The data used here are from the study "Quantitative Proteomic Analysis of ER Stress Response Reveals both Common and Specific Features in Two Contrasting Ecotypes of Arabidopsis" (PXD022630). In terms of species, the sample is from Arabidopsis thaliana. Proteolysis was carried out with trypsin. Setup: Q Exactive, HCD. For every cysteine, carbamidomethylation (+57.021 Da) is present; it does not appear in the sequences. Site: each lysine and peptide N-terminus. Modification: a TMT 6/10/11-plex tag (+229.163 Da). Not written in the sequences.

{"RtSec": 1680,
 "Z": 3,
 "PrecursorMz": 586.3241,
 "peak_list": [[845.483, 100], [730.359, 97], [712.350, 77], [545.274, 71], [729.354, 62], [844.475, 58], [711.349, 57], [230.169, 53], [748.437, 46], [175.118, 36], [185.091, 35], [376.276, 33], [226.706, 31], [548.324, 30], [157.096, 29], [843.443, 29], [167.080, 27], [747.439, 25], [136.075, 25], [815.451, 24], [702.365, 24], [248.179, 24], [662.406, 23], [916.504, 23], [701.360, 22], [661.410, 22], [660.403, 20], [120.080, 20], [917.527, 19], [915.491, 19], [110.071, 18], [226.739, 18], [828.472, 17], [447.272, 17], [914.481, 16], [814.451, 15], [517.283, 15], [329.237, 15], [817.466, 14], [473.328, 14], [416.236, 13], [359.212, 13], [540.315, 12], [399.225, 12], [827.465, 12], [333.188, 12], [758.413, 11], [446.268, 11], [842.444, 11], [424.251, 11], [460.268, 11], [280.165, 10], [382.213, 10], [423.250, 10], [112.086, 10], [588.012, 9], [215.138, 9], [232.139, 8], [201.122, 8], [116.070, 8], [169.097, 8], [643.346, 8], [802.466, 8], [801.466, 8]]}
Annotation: y1 +R = 175.118, y2 +G = 232.139, y3 +T = 333.188, y4 +L = 446.268, y6 +LT = 660.403, y7 +S = 747.439, y8 +P = 844.475, b1 +E = 359.212, b2 +G = 416.236, b3 +E = 545.274, b5 +PS = 729.354, b6 +I = 842.444, y8-NH3 = 827.465, b5-H2O = 711.349, a3 = 517.283, a5 = 701.360, a6 = 814.451, internal PSLT = 399.225, Imm-R-NH3 = 112.086, intact tag = 230.169
Top hit: EGEPSIAPSLTLTGR
Assignment confidence: very high, 99%
PTMs: only the fixed ones; Formula: C73[13C]4H130N19[15N]O26; Calculated monoisotopic mass: 1755.9570 Da; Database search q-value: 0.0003; Neutral mass: 1755.950 Da; Order not shown by the fragments: P4-S5, L10-T11